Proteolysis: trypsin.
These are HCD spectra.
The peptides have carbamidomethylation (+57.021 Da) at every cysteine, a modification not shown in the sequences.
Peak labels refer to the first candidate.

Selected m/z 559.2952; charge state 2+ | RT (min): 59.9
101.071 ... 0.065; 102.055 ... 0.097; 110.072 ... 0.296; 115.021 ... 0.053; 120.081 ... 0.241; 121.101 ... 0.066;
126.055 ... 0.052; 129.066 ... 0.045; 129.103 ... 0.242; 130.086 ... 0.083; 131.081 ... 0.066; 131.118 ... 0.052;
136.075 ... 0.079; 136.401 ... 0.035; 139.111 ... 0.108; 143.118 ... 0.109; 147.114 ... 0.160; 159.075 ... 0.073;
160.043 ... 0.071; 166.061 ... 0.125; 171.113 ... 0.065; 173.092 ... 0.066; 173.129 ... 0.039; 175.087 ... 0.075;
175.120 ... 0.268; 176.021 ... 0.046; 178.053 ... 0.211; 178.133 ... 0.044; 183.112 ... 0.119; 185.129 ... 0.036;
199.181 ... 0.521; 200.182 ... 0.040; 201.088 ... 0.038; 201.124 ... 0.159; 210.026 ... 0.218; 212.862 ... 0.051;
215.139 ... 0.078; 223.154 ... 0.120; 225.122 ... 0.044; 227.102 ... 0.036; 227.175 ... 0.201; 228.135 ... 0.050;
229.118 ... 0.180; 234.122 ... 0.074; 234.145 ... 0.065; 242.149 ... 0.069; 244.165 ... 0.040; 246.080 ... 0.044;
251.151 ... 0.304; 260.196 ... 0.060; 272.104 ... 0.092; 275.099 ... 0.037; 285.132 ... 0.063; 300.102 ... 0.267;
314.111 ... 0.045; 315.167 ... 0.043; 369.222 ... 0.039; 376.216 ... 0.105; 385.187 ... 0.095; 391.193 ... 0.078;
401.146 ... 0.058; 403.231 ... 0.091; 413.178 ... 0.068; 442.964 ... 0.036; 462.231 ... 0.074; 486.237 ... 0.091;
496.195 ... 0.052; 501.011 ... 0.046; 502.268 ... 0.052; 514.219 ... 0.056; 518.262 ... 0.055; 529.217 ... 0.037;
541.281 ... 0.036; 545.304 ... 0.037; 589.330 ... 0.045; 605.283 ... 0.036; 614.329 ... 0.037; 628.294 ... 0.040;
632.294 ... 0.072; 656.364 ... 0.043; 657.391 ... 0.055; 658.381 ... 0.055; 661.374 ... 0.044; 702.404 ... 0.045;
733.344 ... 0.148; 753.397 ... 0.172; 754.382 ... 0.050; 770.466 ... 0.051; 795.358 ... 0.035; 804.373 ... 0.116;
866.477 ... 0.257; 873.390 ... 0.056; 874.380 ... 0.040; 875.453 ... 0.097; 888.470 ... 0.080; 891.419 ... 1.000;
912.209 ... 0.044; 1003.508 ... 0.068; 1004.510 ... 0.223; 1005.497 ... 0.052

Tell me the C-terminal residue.
Arginine (R).

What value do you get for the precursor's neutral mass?
That works out to 1116.576 Da: (m/z − 1.00728) × 2.

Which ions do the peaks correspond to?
{"y(1)": 175.120, "y(3)": 403.231, "y(4)": 518.262, "y(5)": 632.294, "y(6)": 733.344, "y(7)": 804.373, "y(8)": 891.419, "y(9)": 1004.510, "b(2)": 227.175, "y(8)-18": 873.390, "y(8)-17": 874.380, "a(2)": 199.181, "a(2) M+1": 200.182}

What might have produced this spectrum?
ILSATNDLDR 0.99

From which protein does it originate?
Mediator of RNA polymerase II transcription subunit 16 (MED16, Q9Y2X0), residues 341 to 350.

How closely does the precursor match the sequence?
Calculated m/z: 559.2960; error: -1.5 ppm.